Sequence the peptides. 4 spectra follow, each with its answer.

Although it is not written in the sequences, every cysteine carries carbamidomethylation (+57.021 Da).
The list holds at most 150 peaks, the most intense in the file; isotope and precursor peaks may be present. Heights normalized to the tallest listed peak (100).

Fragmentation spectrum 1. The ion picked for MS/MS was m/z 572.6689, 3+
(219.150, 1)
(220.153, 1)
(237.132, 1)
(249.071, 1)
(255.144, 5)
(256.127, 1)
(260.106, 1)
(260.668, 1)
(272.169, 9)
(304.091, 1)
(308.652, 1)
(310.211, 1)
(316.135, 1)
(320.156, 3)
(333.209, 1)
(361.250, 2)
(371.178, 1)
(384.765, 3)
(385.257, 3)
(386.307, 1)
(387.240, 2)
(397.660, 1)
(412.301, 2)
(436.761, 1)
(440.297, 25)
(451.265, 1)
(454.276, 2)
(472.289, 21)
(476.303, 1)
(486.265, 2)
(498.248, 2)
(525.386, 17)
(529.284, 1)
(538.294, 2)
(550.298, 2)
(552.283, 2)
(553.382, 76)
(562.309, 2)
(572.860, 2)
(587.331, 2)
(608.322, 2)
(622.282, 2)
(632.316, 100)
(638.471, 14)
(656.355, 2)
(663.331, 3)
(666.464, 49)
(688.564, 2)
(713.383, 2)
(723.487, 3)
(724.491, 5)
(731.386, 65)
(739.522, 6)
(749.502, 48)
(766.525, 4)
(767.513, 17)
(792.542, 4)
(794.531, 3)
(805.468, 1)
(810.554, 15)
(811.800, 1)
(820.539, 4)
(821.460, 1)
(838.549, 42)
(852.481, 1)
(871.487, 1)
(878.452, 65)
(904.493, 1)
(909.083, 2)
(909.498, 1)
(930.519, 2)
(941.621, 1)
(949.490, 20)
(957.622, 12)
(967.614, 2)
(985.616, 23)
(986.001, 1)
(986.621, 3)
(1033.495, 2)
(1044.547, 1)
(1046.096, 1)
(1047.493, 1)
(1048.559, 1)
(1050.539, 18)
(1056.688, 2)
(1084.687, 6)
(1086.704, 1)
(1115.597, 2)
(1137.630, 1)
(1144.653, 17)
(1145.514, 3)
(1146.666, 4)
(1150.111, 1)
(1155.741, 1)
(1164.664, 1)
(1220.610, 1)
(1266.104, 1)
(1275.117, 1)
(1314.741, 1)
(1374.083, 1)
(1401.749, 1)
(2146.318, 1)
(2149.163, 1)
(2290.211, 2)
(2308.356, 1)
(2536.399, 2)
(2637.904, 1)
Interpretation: RLVALLTAFVCSLPR
Conf.: 0.99
Alternatives: none
Peaks accounted for: 272.169 y2 +PR, 385.257 y3 +L, 472.289 y4 +S, 632.316 y5 +C, 731.386 y6 +V, 878.452 y7 +F, 949.490 y8 +A, 1050.539 y9 +T, 440.297 b4, 553.382 b5 +L, 666.464 b6 +L, 767.513 b7 +T, 838.549 b8 +A, 985.616 b9 +F, 1084.687 b10 +V, 255.144 y2-NH3, 454.276 y4-H2O, 749.502 b7-H2O, 820.539 b8-H2O, 967.614 b9-H2O, 412.301 a4, 525.386 a5, 638.471 a6, 739.522 a7, 810.554 a8, 957.622 a9, 1056.688 a10, 260.106 int VC, 986.621 b9 M+1

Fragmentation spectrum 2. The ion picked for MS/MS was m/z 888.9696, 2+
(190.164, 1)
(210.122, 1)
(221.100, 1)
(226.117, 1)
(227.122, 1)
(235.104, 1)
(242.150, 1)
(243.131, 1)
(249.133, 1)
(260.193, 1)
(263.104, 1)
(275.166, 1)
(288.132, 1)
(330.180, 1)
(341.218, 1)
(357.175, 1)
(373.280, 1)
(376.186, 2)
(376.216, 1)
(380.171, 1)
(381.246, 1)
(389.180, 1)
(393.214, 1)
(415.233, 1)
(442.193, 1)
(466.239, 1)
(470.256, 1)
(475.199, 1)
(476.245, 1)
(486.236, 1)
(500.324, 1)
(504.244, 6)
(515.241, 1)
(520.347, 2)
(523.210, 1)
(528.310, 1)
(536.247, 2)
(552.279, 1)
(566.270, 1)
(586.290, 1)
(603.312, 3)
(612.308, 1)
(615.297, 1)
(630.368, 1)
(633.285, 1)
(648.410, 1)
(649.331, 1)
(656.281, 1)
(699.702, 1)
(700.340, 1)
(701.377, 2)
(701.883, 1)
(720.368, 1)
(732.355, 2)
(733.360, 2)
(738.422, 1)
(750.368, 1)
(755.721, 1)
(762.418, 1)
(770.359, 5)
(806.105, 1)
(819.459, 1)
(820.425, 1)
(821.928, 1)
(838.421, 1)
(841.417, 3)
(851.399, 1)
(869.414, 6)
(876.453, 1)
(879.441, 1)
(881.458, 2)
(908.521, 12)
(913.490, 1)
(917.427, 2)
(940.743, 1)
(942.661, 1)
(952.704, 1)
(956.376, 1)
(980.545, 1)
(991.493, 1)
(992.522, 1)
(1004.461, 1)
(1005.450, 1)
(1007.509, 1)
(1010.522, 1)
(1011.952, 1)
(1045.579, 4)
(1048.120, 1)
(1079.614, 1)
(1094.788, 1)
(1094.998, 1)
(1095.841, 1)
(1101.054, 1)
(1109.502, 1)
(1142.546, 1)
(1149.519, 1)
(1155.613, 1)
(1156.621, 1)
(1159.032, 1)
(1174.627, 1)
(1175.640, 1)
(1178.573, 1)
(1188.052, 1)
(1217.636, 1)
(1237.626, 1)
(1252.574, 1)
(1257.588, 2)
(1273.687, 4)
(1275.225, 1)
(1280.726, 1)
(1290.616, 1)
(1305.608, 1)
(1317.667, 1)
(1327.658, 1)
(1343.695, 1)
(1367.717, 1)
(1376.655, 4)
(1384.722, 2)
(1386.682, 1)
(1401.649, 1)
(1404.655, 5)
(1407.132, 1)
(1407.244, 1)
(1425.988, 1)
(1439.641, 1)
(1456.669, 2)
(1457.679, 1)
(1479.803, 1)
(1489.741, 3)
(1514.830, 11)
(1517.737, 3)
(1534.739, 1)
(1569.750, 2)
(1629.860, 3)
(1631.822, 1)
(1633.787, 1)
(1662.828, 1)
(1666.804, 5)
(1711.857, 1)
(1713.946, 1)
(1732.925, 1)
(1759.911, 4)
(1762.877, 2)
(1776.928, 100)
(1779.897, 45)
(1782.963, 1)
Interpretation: FDLQVEHPYQFLLK
Conf.: 0.99
Alternatives: none
Peaks accounted for: 373.280 y3 +LLK, 520.347 y4 +F, 648.410 y5 +Q, 908.521 y7 +PY, 1045.579 y8 +H, 1174.627 y9 +E, 1273.687 y10 +V, 701.377 y11²⁺ +Q, 1514.830 y12 +L, 1629.860 y13 +D, 263.104 b2 +FD, 376.186 b3 +L, 504.244 b4 +Q, 603.312 b5 +V, 732.355 b6 +E, 869.414 b7 +H, 1257.588 b10 +PYQ, 1404.655 b11 +F, 1517.737 b12 +L, 1156.621 y9-H2O, 1384.722 y11-NH3, 486.236 b4-H2O, 586.290 b5-NH3, 851.399 b7-H2O, 750.368 b12-H2O²⁺, 235.104 a2, 476.245 a4, 841.417 a7, 1376.655 a11, 1489.741 a12, 1776.928 p, 341.218 int LQV, 357.175 int DLQ, 389.180 int PYQ, 470.256 int LQVE, 536.247 int PYQF, 552.279 int YQFL, 649.331 int PYQFL, 762.418 int PYQFLL, 701.883 y11²⁺ M+1, 1175.640 y9 M+1

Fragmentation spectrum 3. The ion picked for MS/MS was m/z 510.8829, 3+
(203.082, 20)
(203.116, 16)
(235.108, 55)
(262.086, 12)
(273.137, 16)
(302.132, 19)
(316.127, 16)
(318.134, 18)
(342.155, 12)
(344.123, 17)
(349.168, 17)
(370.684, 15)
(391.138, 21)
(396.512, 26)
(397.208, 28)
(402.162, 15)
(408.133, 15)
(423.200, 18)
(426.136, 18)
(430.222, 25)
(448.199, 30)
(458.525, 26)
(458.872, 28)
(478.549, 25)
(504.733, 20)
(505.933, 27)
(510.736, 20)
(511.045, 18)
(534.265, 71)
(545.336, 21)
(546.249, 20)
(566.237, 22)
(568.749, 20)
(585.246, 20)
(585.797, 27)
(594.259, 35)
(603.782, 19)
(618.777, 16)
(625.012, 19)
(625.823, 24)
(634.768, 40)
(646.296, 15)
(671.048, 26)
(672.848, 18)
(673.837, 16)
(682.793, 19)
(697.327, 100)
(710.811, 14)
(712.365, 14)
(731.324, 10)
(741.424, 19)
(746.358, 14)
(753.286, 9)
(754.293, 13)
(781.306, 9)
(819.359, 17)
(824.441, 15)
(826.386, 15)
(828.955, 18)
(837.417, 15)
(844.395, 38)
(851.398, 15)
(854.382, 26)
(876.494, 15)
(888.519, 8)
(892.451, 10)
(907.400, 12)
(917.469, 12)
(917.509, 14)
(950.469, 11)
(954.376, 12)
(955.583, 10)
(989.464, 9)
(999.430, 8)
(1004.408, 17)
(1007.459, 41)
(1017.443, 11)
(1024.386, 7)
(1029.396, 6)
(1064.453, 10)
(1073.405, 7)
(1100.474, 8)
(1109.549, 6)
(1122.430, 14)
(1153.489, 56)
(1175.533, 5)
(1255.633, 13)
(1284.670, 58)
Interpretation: DFNM(+15.99)YFYHYSK
Conf.: 0.99
Alternatives: none
Peaks accounted for: 397.208 y3 +YSK, 534.265 y4 +H, 697.327 y5 +Y, 349.168 y5²⁺, 844.395 y6 +F, 1007.459 y7 +Y, 634.768 y9²⁺ +NM(+15.99), 826.386 y6-H2O, 568.749 y8-H2O²⁺, 235.108 a2, 448.199 int FYH

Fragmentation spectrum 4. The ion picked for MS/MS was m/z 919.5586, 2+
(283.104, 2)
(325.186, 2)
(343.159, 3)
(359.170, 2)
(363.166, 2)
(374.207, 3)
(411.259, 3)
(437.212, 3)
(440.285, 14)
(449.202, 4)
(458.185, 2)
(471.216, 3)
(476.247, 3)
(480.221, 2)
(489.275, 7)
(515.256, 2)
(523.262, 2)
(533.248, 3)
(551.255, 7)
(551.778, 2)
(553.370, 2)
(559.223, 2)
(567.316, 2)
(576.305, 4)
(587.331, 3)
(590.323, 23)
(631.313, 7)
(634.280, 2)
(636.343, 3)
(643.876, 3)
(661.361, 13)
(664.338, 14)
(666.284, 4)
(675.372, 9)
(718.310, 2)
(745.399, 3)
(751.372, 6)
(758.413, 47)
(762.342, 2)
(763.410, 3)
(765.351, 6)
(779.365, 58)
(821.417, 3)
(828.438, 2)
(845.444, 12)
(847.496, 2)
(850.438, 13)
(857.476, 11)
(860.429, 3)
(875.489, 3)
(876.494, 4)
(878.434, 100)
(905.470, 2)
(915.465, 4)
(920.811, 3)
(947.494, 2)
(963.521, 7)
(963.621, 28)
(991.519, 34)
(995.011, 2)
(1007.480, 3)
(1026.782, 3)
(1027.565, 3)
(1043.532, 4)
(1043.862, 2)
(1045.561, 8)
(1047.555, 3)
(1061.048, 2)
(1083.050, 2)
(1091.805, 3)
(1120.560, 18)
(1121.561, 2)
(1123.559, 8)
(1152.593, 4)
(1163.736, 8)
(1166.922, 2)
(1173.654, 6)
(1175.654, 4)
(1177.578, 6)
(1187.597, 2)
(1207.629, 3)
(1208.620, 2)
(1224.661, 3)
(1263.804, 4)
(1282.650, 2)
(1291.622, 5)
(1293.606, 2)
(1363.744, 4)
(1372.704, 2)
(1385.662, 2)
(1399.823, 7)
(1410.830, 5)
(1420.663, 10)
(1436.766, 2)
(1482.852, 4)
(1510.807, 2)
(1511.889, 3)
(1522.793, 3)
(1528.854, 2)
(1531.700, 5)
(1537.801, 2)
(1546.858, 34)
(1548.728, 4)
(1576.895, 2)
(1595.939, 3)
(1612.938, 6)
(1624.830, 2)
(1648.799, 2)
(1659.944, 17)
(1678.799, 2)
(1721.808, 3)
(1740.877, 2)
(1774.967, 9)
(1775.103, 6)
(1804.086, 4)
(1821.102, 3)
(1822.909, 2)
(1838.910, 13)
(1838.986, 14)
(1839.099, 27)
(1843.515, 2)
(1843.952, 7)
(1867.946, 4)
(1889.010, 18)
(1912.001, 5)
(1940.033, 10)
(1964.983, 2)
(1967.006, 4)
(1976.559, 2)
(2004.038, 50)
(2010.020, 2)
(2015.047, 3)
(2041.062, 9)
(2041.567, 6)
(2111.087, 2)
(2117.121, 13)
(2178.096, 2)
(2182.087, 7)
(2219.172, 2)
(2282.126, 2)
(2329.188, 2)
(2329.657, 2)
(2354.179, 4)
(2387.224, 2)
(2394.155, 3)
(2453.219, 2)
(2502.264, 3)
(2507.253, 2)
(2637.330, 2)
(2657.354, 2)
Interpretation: LITTM(+15.99)VSIPLSILPPVK
Conf.: 0.90
Alternatives: none
Peaks accounted for: 440.285 y4, 553.370 y5 +L, 963.621 y9, 1163.736 y11 +SI, 576.305 b5, 675.372 b6 +V, 875.489 b8 +SI, 411.259 b4-H2O, 857.476 b8-H2O, 847.496 a8

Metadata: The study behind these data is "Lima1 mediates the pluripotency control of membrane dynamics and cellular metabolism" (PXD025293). The sample was obtained from Mus musculus. Digestion protease: trypsin. Note that the instrument was timsTOF Pro. Multiply charged fragments may be listed at their singly charged m/z, since the data were charge-deconvoluted.